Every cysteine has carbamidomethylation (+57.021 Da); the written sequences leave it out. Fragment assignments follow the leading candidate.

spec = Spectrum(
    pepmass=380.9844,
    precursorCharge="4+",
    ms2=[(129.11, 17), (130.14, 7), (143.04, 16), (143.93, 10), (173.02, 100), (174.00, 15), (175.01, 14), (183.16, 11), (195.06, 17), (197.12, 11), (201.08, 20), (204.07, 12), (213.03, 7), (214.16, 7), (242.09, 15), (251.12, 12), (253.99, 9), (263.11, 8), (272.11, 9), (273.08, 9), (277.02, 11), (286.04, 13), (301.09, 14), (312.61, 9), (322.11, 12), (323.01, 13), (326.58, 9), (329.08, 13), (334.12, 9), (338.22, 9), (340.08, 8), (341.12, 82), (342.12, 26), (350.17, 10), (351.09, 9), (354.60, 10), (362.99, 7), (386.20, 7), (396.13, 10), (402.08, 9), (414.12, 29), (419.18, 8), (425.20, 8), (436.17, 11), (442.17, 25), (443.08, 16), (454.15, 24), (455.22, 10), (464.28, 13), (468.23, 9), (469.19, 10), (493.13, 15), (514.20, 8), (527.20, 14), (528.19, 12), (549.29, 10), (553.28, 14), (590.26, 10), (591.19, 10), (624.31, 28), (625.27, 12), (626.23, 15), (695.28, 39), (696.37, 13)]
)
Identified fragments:
| m/z | ion |
|---|---|
| 204.07 | y2 |
| 214.16 | a2 |
| 242.09 | b2 |
| 341.12 | y3 |
| 386.20 | a4 |
| 396.13 | b4-H2O |
| 414.12 | b4 |
| 436.17 | y4-H2O |
| 454.15 | y4 |
| 527.20 | b5 |
| 553.28 | y5 |
| 624.31 | y6 |
| 625.27 | y6 13C |
| 626.23 | b6 |
| 695.28 | y7 |
| 696.37 | y7 13C |
Call: IKGDLVTVAAVIHGK
Confidence: 0.99
Modifications: none
Monoisotopic mass: 1519.9086 Da
Error: -0.1 ppm
Backbone bonds with an ion: 10 of 14
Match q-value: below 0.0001
Taxon: Trichodesmium erythraeum
Observed mass: 1519.908 Da

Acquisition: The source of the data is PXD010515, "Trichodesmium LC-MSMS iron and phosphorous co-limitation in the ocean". The material is from Trichodesmium erythraeum IMS101. Sample details: strain: IMS101. Proteins were subjected to digestion with trypsin. Instrument | Orbitrap Fusion. Expect fragment mass errors of up to 0.5 m/z.